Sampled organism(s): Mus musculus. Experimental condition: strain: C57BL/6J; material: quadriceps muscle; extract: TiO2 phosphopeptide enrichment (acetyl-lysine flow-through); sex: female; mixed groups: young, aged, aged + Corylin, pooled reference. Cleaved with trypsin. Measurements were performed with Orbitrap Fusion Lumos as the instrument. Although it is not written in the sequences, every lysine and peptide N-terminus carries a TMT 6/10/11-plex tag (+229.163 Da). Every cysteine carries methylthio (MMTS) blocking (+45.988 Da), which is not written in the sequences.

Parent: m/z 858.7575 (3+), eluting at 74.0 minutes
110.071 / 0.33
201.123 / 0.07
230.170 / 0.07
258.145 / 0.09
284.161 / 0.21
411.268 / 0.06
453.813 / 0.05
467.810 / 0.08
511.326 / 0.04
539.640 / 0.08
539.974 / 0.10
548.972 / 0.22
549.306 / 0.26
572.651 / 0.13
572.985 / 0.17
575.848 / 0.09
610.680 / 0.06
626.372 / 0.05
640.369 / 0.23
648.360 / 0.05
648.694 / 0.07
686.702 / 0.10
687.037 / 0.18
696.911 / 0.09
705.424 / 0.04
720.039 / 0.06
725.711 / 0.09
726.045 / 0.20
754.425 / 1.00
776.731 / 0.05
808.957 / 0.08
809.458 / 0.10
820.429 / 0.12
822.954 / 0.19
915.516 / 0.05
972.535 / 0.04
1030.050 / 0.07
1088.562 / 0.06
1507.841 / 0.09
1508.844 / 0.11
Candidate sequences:
  YKAISDELDHALNDMTS[Phospho]I - tentative
  YKAISDELDHALNDMT[Phospho]SI - speculative
Same sequence; the site is what is uncertain.
Interpreted peaks (first sequence):
110.07	immonium H
201.12	y2-H3PO4
230.17	intact tag
411.27	b3++
467.81	b4++
511.33	b5++